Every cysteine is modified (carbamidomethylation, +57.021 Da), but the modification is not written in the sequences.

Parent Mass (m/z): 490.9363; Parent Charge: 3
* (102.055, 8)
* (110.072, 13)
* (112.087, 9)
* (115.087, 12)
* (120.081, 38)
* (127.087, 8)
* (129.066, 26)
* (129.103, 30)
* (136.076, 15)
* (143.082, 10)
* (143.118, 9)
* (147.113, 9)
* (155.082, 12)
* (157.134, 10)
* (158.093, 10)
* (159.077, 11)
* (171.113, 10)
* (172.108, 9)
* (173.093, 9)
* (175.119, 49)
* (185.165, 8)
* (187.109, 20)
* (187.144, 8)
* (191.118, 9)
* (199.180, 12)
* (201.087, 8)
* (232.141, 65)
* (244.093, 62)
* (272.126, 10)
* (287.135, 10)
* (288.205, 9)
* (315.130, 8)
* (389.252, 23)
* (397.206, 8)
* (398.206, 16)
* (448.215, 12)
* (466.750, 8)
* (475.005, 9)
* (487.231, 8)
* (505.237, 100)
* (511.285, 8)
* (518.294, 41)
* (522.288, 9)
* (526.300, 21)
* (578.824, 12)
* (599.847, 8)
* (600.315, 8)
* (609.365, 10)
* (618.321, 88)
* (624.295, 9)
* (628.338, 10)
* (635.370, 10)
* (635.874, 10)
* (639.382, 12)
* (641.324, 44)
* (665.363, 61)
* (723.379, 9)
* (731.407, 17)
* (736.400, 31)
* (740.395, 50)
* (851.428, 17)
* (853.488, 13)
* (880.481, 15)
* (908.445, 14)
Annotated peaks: {"112.087": "imm. R-NH3", "143.118": "internal-IG-CO", "158.093": "y1-NH3", "159.077": "internal-GT", "171.113": "internal-IG", "175.119": "y1", "187.109": "a2", "232.141": "y2", "398.206": "internal-PSNV", "448.215": "y4", "487.231": "y5-H2O", "505.237": "y5", "511.285": "internal-PSNVL", "600.315": "y6-H2O", "618.321": "y6", "624.295": "b6-NH3", "641.324": "b6", "731.407": "y7", "740.395": "b7"}
Putative peptide: DVKPSNVLIGTDGR
Match confidence: 99%
Modifications: none | Calculated monoisotopic mass: 1469.7838 Da | Explained intensity: 43% | Bonds covered: 7 of 13 | Protein match: non-specific serine/threonine protein kinase (FRAAL0753, Q0RSN5) | Organism: Frankia alni | Neutral mass: 1469.787 Da | Stretches of unproven order: D1-N6, T11-D12
Looks chimeric with: AGDAFETLR, charge 2, m/z 490.25; its peaks: b2 129.066, b3 244.093, y2 288.205, b4 315.130, y3 389.252, y4 518.294, y5 665.363, y6 736.400, y7 851.428, y8 908.445

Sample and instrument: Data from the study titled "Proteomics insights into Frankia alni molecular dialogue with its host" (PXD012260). Material from Frankia alni ACN14a was analysed. Proteomic profiling of the nitrogen-fixing actinobacterium Frankia alni ACN14a to define proteins involved in its molecular dialogue with its actinorhizal plant host. Conditions of this sample: strain: ACN14a. Protein cleavage by trypsin. Instrument = Q Exactive.